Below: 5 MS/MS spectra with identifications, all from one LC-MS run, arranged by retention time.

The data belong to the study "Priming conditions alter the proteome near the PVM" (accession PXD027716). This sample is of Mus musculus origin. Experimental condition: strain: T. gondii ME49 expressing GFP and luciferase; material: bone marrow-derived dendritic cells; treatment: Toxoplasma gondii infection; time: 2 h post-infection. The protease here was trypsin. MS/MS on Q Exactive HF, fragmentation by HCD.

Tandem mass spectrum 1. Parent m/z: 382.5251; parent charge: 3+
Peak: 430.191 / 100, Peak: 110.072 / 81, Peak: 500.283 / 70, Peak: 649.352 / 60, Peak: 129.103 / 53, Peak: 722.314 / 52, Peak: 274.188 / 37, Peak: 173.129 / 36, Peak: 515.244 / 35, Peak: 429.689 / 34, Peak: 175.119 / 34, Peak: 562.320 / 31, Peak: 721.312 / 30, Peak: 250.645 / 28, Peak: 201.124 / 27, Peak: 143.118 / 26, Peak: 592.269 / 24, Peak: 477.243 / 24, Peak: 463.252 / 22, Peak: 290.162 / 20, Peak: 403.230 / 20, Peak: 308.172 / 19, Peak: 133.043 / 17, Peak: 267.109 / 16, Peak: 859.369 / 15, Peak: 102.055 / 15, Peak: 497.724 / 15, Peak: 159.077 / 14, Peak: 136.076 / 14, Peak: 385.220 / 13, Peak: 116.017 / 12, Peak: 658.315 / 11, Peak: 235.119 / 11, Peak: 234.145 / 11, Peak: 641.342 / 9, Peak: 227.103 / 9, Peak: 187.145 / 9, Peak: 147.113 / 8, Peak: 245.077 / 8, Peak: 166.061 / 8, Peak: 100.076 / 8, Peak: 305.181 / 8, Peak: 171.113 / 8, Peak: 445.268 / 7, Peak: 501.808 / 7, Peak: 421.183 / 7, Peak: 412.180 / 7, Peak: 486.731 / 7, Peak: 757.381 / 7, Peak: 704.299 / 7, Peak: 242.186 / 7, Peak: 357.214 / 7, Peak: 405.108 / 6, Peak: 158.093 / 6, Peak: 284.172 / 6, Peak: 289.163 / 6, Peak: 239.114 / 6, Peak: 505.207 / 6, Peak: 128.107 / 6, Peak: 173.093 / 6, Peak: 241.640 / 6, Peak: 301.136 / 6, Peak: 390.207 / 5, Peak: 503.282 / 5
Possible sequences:
  LKDEC[+57.0215]PEVR | 98%
Marked peaks:
Peak: 430.191 / 100 n/a, Peak: 110.072 / 81 n/a, Peak: 500.283 / 70 y4, Peak: 649.352 / 60 n/a, Peak: 129.103 / 53 n/a, Peak: 722.314 / 52 n/a, Peak: 274.188 / 37 y2, Peak: 173.129 / 36 n/a, Peak: 515.244 / 35 n/a, Peak: 429.689 / 34 n/a, Peak: 175.119 / 34 y1, Peak: 562.320 / 31 n/a, Peak: 721.312 / 30 n/a, Peak: 250.645 / 28 y4^2+, Peak: 201.124 / 27 n/a, Peak: 143.118 / 26 n/a, Peak: 592.269 / 24 n/a, Peak: 477.243 / 24 n/a, Peak: 463.252 / 22 n/a, Peak: 290.162 / 20 n/a, Peak: 403.230 / 20 y3, Peak: 308.172 / 19 n/a, Peak: 133.043 / 17 immonium C(cam), Peak: 267.109 / 16 n/a, Peak: 859.369 / 15 n/a, Peak: 102.055 / 15 immonium E, Peak: 497.724 / 15 n/a, Peak: 159.077 / 14 n/a, Peak: 136.076 / 14 n/a, Peak: 385.220 / 13 y3-H2O, Peak: 116.017 / 12 n/a, Peak: 658.315 / 11 n/a, Peak: 235.119 / 11 b4-NH3^2+, Peak: 234.145 / 11 n/a, Peak: 641.342 / 9 n/a, Peak: 227.103 / 9 n/a, Peak: 187.145 / 9 n/a, Peak: 147.113 / 8 n/a, Peak: 245.077 / 8 n/a, Peak: 166.061 / 8 n/a, Peak: 100.076 / 8 n/a, Peak: 305.181 / 8 n/a, Peak: 171.113 / 8 n/a, Peak: 445.268 / 7 n/a, Peak: 501.808 / 7 n/a, Peak: 421.183 / 7 n/a, Peak: 412.180 / 7 n/a, Peak: 486.731 / 7 n/a, Peak: 757.381 / 7 n/a, Peak: 704.299 / 7 n/a, Peak: 242.186 / 7 b2, Peak: 357.214 / 7 b3, Peak: 405.108 / 6 n/a, Peak: 158.093 / 6 y1-NH3, Peak: 284.172 / 6 n/a, Peak: 289.163 / 6 n/a, Peak: 239.114 / 6 n/a, Peak: 505.207 / 6 n/a, Peak: 128.107 / 6 n/a, Peak: 173.093 / 6 n/a, Peak: 241.640 / 6 y4-H2O^2+, Peak: 301.136 / 6 n/a, Peak: 390.207 / 5 n/a, Peak: 503.282 / 5 n/a

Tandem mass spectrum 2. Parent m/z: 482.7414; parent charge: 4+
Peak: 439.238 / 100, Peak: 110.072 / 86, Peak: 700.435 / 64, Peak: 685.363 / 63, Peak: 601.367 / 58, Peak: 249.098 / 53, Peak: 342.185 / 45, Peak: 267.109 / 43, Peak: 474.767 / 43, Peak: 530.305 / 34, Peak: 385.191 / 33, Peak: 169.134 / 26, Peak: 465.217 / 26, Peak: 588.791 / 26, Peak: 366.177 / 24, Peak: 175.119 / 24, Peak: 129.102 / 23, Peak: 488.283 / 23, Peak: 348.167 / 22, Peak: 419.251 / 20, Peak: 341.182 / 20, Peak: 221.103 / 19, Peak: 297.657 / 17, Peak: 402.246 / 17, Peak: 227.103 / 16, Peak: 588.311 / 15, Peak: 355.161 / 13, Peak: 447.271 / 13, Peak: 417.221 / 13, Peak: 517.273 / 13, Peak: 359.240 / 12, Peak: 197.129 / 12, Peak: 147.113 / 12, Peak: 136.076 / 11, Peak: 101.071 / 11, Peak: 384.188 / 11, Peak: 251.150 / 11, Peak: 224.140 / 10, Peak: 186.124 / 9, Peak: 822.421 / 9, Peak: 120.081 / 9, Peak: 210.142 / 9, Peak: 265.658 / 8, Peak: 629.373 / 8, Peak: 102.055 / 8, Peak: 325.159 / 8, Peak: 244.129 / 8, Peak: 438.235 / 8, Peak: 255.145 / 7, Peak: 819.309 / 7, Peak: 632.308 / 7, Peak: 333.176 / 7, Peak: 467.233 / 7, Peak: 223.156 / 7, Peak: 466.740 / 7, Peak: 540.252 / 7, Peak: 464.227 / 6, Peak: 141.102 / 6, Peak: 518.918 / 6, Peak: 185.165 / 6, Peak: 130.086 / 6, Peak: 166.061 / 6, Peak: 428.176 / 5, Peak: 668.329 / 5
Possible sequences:
  PVLHM[+15.9949]ASPEQHPADLNR | 99%
Protein match: Tyrosine-protein phosphatase non-receptor type 12 (Ptpn12, P35831)
Protein's organism: Mus musculus
Marked peaks:
Peak: 439.238 / 100 n/a, Peak: 110.072 / 86 immonium H, Peak: 700.435 / 64 n/a, Peak: 685.363 / 63 y6, Peak: 601.367 / 58 n/a, Peak: 249.098 / 53 n/a, Peak: 342.185 / 45 n/a, Peak: 267.109 / 43 n/a, Peak: 474.767 / 43 n/a, Peak: 530.305 / 34 b5-CH4SO, Peak: 385.191 / 33 n/a, Peak: 169.134 / 26 a2, Peak: 465.217 / 26 n/a, Peak: 588.791 / 26 y10^2+, Peak: 366.177 / 24 n/a, Peak: 175.119 / 24 y1, Peak: 129.102 / 23 n/a, Peak: 488.283 / 23 n/a, Peak: 348.167 / 22 n/a, Peak: 419.251 / 20 n/a, Peak: 341.182 / 20 n/a, Peak: 221.103 / 19 n/a, Peak: 297.657 / 17 b5^2+, Peak: 402.246 / 17 y3, Peak: 227.103 / 16 n/a, Peak: 588.311 / 15 y5, Peak: 355.161 / 13 PEQ internal, Peak: 447.271 / 13 b4, Peak: 417.221 / 13 n/a, Peak: 517.273 / 13 y4, Peak: 359.240 / 12 n/a, Peak: 197.129 / 12 b2, Peak: 147.113 / 12 n/a, Peak: 136.076 / 11 n/a, Peak: 101.071 / 11 immonium Q, Peak: 384.188 / 11 n/a, Peak: 251.150 / 11 n/a, Peak: 224.140 / 10 b4^2+, Peak: 186.124 / 9 n/a, Peak: 822.421 / 9 y7, Peak: 120.081 / 9 n/a, Peak: 210.142 / 9 n/a, Peak: 265.658 / 8 n/a, Peak: 629.373 / 8 n/a, Peak: 102.055 / 8 immonium E, Peak: 325.159 / 8 n/a, Peak: 244.129 / 8 n/a, Peak: 438.235 / 8 n/a, Peak: 255.145 / 7 n/a, Peak: 819.309 / 7 n/a, Peak: 632.308 / 7 y11^2+, Peak: 333.176 / 7 b6^2+, Peak: 467.233 / 7 y8-NH3^2+, Peak: 223.156 / 7 n/a, Peak: 466.740 / 7 y8-H2O^2+, Peak: 540.252 / 7 y14^3+, Peak: 464.227 / 6 n/a, Peak: 141.102 / 6 n/a, Peak: 518.918 / 6 n/a, Peak: 185.165 / 6 n/a, Peak: 130.086 / 6 n/a, Peak: 166.061 / 6 n/a, Peak: 428.176 / 5 n/a, Peak: 668.329 / 5 n/a

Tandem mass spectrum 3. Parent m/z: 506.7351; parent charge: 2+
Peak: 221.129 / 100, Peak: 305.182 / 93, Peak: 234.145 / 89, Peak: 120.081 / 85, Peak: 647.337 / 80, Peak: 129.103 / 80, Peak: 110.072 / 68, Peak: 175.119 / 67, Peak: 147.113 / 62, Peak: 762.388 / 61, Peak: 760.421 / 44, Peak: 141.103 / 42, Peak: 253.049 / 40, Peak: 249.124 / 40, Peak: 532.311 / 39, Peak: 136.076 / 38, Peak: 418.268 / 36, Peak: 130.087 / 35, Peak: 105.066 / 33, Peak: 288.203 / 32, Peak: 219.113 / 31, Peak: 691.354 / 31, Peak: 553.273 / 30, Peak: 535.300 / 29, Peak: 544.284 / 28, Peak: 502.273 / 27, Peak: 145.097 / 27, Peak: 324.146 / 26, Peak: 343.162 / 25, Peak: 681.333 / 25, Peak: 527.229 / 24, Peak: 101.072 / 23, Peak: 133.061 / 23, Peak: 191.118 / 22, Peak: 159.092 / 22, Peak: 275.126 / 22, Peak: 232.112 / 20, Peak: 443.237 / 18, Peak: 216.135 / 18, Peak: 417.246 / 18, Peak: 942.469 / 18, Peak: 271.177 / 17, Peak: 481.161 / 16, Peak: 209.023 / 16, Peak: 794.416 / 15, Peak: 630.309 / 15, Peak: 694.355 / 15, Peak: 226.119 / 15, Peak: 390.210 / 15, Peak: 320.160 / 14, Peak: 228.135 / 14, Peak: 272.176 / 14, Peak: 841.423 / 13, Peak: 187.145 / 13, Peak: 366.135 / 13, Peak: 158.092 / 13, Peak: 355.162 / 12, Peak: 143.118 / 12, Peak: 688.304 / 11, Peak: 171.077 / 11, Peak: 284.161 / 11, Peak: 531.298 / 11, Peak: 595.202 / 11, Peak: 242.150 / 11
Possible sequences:
  TC[+47.9847]LDNLASK | 90%
Protein match: Ras GTPase-activating-like protein IQGAP1 (Iqgap1, Q9JKF1)
Protein's organism: Mus musculus
Marked peaks:
Peak: 221.129 / 100 n/a, Peak: 305.182 / 93 y3, Peak: 234.145 / 89 y2, Peak: 120.081 / 85 n/a, Peak: 647.337 / 80 y6, Peak: 129.103 / 80 y1-H2O, Peak: 110.072 / 68 n/a, Peak: 175.119 / 67 n/a, Peak: 147.113 / 62 y1, Peak: 762.388 / 61 n/a, Peak: 760.421 / 44 y7, Peak: 141.103 / 42 n/a, Peak: 253.049 / 40 b2, Peak: 249.124 / 40 n/a, Peak: 532.311 / 39 y5, Peak: 136.076 / 38 n/a, Peak: 418.268 / 36 y4, Peak: 130.087 / 35 y1-NH3, Peak: 105.066 / 33 n/a, Peak: 288.203 / 32 n/a, Peak: 219.113 / 31 n/a, Peak: 691.354 / 31 n/a, Peak: 553.273 / 30 n/a, Peak: 535.300 / 29 n/a, Peak: 544.284 / 28 n/a, Peak: 502.273 / 27 n/a, Peak: 145.097 / 27 n/a, Peak: 324.146 / 26 n/a, Peak: 343.162 / 25 LDN internal, Peak: 681.333 / 25 n/a, Peak: 527.229 / 24 n/a, Peak: 101.072 / 23 n/a, Peak: 133.061 / 23 n/a, Peak: 191.118 / 22 n/a, Peak: 159.092 / 22 n/a, Peak: 275.126 / 22 n/a, Peak: 232.112 / 20 n/a, Peak: 443.237 / 18 n/a, Peak: 216.135 / 18 y2-H2O, Peak: 417.246 / 18 n/a, Peak: 942.469 / 18 n/a, Peak: 271.177 / 17 n/a, Peak: 481.161 / 16 b4, Peak: 209.023 / 16 n/a, Peak: 794.416 / 15 n/a, Peak: 630.309 / 15 y6-NH3, Peak: 694.355 / 15 n/a, Peak: 226.119 / 15 n/a, Peak: 390.210 / 15 n/a, Peak: 320.160 / 14 n/a, Peak: 228.135 / 14 n/a, Peak: 272.176 / 14 n/a, Peak: 841.423 / 13 n/a, Peak: 187.145 / 13 n/a, Peak: 366.135 / 13 b3, Peak: 158.092 / 13 n/a, Peak: 355.162 / 12 n/a, Peak: 143.118 / 12 n/a, Peak: 688.304 / 11 n/a, Peak: 171.077 / 11 n/a, Peak: 284.161 / 11 n/a, Peak: 531.298 / 11 n/a, Peak: 595.202 / 11 b5, Peak: 242.150 / 11 n/a

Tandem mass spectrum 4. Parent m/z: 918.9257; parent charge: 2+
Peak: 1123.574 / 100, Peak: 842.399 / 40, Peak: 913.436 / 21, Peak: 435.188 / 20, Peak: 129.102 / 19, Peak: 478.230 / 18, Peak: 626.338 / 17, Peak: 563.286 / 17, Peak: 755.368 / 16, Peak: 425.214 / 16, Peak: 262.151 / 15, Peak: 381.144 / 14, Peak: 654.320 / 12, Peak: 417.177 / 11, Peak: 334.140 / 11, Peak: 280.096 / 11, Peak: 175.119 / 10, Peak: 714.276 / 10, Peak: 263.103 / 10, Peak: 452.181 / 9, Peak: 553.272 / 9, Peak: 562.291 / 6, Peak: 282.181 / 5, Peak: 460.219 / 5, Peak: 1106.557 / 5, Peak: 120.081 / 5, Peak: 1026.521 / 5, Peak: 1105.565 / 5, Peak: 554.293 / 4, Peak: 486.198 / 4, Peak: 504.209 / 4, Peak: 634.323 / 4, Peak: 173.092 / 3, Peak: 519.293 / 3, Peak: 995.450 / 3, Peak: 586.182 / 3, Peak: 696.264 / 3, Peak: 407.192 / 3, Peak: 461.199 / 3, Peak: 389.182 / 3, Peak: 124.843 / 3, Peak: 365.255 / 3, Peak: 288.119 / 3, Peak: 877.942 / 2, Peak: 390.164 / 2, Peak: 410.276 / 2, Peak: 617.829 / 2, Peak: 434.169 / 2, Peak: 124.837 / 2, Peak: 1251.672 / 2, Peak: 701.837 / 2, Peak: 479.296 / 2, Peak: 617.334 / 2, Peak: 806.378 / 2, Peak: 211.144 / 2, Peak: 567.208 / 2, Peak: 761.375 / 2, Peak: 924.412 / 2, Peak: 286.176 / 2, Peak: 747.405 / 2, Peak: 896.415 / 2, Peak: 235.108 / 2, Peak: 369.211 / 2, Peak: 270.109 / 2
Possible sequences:
  FDATC[+47.9847]KPLASTTQYSR | 90%
Protein match: Myoferlin (Myof, Q69ZN7)
Protein's organism: Mus musculus
Marked peaks:
Peak: 1123.574 / 100 y10, Peak: 842.399 / 40 y7, Peak: 913.436 / 21 y8, Peak: 435.188 / 20 b4, Peak: 129.102 / 19 n/a, Peak: 478.230 / 18 n/a, Peak: 626.338 / 17 y11^2+, Peak: 563.286 / 17 n/a, Peak: 755.368 / 16 y6, Peak: 425.214 / 16 y3, Peak: 262.151 / 15 y2, Peak: 381.144 / 14 TC[+47.9847]K internal, Peak: 654.320 / 12 y5, Peak: 417.177 / 11 b4-H2O, Peak: 334.140 / 11 b3, Peak: 280.096 / 11 C[+47.9847]K internal, Peak: 175.119 / 10 y1, Peak: 714.276 / 10 b6, Peak: 263.103 / 10 b2, Peak: 452.181 / 9 ATC[+47.9847]K internal, Peak: 553.272 / 9 y4, Peak: 562.291 / 6 y10^2+, Peak: 282.181 / 5 PLA internal, Peak: 460.219 / 5 n/a, Peak: 1106.557 / 5 y10-NH3, Peak: 120.081 / 5 immonium F, Peak: 1026.521 / 5 y9, Peak: 1105.565 / 5 y10-H2O, Peak: 554.293 / 4 n/a, Peak: 486.198 / 4 n/a, Peak: 504.209 / 4 n/a, Peak: 634.323 / 4 n/a, Peak: 173.092 / 3 AT internal, Peak: 519.293 / 3 n/a, Peak: 995.450 / 3 b9, Peak: 586.182 / 3 b5, Peak: 696.264 / 3 b6-H2O, Peak: 407.192 / 3 a4, Peak: 461.199 / 3 n/a, Peak: 389.182 / 3 n/a, Peak: 124.843 / 3 n/a, Peak: 365.255 / 3 n/a, Peak: 288.119 / 3 DAT internal, Peak: 877.942 / 2 n/a, Peak: 390.164 / 2 n/a, Peak: 410.276 / 2 KPLA internal, Peak: 617.829 / 2 y11-NH3^2+, Peak: 434.169 / 2 n/a, Peak: 124.837 / 2 n/a, Peak: 1251.672 / 2 y11, Peak: 701.837 / 2 y12^2+, Peak: 479.296 / 2 n/a, Peak: 617.334 / 2 y11-H2O^2+, Peak: 806.378 / 2 n/a, Peak: 211.144 / 2 PL internal, Peak: 567.208 / 2 n/a, Peak: 761.375 / 2 n/a, Peak: 924.412 / 2 b8, Peak: 286.176 / 2 n/a, Peak: 747.405 / 2 n/a, Peak: 896.415 / 2 y8-NH3, Peak: 235.108 / 2 a2, Peak: 369.211 / 2 PLAS internal, Peak: 270.109 / 2 DAT-H2O internal

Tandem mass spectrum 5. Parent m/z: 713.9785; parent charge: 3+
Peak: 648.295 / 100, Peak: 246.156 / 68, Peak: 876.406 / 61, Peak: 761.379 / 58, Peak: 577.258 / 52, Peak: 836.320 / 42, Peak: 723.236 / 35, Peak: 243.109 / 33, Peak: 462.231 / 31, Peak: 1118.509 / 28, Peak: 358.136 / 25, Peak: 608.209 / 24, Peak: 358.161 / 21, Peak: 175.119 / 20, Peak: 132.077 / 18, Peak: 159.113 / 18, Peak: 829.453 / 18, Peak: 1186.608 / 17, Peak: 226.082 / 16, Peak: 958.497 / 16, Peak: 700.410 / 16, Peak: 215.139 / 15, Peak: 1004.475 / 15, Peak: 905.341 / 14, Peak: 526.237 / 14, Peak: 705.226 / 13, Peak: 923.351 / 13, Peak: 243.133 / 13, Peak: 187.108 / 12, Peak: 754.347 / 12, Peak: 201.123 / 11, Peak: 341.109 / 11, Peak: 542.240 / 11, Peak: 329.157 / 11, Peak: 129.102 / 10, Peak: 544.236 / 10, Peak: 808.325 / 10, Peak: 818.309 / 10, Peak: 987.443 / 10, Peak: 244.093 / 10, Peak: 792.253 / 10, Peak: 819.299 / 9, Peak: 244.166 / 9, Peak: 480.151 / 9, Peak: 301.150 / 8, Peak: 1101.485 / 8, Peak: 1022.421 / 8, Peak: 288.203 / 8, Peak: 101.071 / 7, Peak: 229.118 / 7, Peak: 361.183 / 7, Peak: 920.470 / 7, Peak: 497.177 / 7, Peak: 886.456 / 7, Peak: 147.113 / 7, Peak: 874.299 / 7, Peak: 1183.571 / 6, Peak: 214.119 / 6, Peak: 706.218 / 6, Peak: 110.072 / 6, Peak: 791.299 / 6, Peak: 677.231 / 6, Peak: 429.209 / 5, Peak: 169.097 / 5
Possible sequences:
  GDRC[+47.9847]QDLSVNQDLADTDAR | 90%
Protein match: Annexin A1 (Anxa1, P10107)
Protein's organism: Mus musculus
Marked peaks:
Peak: 648.295 / 100 y6, Peak: 246.156 / 68 y2, Peak: 876.406 / 61 y8, Peak: 761.379 / 58 y7, Peak: 577.258 / 52 y5, Peak: 836.320 / 42 b7, Peak: 723.236 / 35 b6, Peak: 243.109 / 33 NQ internal, Peak: 462.231 / 31 y4, Peak: 1118.509 / 28 y10, Peak: 358.136 / 25 NQD internal, Peak: 608.209 / 24 b5, Peak: 358.161 / 21 n/a, Peak: 175.119 / 20 y1, Peak: 132.077 / 18 n/a, Peak: 159.113 / 18 SV-CO internal, Peak: 829.453 / 18 n/a, Peak: 1186.608 / 17 n/a, Peak: 226.082 / 16 n/a, Peak: 958.497 / 16 n/a, Peak: 700.410 / 16 n/a, Peak: 215.139 / 15 n/a, Peak: 1004.475 / 15 n/a, Peak: 905.341 / 14 b8-H2O, Peak: 526.237 / 14 n/a, Peak: 705.226 / 13 b6-H2O, Peak: 923.351 / 13 b8, Peak: 243.133 / 13 n/a, Peak: 187.108 / 12 SV internal, Peak: 754.347 / 12 n/a, Peak: 201.123 / 11 LS internal, Peak: 341.109 / 11 n/a, Peak: 542.240 / 11 n/a, Peak: 329.157 / 11 b3, Peak: 129.102 / 10 n/a, Peak: 544.236 / 10 n/a, Peak: 808.325 / 10 a7, Peak: 818.309 / 10 b7-H2O, Peak: 987.443 / 10 y9-NH3, Peak: 244.093 / 10 QD internal, Peak: 792.253 / 10 n/a, Peak: 819.299 / 9 b7-NH3, Peak: 244.166 / 9 n/a, Peak: 480.151 / 9 b4, Peak: 301.150 / 8 SVN internal, Peak: 1101.485 / 8 y10-NH3, Peak: 1022.421 / 8 b9, Peak: 288.203 / 8 n/a, Peak: 101.071 / 7 immonium Q, Peak: 229.118 / 7 DL internal, Peak: 361.183 / 7 y3, Peak: 920.470 / 7 n/a, Peak: 497.177 / 7 n/a, Peak: 886.456 / 7 n/a, Peak: 147.113 / 7 n/a, Peak: 874.299 / 7 n/a, Peak: 1183.571 / 6 n/a, Peak: 214.119 / 6 VN internal, Peak: 706.218 / 6 n/a, Peak: 110.072 / 6 n/a, Peak: 791.299 / 6 n/a, Peak: 677.231 / 6 n/a, Peak: 429.209 / 5 SVNQ internal, Peak: 169.097 / 5 SV-H2O internal